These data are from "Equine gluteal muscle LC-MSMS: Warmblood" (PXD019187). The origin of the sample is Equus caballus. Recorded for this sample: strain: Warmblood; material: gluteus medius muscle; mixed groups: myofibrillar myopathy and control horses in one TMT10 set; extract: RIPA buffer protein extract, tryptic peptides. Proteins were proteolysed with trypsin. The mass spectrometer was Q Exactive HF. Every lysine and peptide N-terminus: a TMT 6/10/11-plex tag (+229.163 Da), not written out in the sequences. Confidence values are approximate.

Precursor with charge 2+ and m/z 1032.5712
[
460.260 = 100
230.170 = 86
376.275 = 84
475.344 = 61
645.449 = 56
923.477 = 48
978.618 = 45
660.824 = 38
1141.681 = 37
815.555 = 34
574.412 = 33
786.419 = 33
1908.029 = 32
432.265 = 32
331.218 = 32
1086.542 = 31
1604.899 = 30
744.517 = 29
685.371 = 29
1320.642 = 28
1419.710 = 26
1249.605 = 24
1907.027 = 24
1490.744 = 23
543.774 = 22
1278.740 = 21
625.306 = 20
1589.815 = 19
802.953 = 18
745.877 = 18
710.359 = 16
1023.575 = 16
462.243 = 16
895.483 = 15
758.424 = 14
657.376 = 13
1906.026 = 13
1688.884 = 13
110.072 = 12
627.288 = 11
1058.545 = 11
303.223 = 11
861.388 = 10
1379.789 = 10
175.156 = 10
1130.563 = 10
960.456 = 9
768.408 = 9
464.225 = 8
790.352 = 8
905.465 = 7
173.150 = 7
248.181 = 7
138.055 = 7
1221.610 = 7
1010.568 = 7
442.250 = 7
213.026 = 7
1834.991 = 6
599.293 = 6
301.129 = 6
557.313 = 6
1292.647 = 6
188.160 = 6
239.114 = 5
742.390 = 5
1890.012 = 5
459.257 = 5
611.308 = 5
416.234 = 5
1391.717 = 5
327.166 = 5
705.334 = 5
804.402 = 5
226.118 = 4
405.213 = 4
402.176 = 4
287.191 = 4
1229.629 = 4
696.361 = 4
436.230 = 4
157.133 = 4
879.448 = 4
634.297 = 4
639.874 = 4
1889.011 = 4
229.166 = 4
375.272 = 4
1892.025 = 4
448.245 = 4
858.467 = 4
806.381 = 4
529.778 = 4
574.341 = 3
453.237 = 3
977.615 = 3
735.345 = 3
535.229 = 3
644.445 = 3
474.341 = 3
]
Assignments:
ion	m/z
y1	376.275
y2	475.344
y3	574.412
y4	645.449
y5	744.517
y6	815.555
y7	978.618
y8	1141.681
y9	1278.740
y9++	639.874
y10	1379.789
y12	1604.899
y12++	802.953
b1	331.218
b2	460.260
b3	557.313
b4	685.371
b5	786.419
b6	923.477
b7	1086.542
b7++	543.774
b8	1249.605
b8++	625.306
b9	1320.642
b9++	660.824
b10	1419.710
b10++	710.359
b11	1490.744
b11++	745.877
b12	1589.815
b13	1688.884
y13-H2O++	858.467
b2-H2O	442.250
b5-H2O	768.408
b6-H2O	905.465
a1	303.223
a2	432.265
a4	657.376
a5	758.424
a6	895.483
a7	1058.545
a8	1221.610
a9	1292.647
a10	1391.717
precursor-H2O++	1023.575
int. PQ	226.118
int. TH	239.114
int. HY	301.129
int. PQT	327.166
int. THY	402.176
int. YAVA	405.213
int. PQTH	464.225
int. HYYA	535.229
int. PQTHY	627.288
int. PQTHYY	790.352
H immonium	110.072
cleaved tag	230.170
Assignment: TEPQTHYYAVAVVK (confidence 0.99)
Modifications: only the fixed ones
Molecular formula: C90[13C]8H152N20[15N]2O26
Error: -8.7 ppm
Intensity explained: 82%
From protein: Serotransferrin (TF, P27425)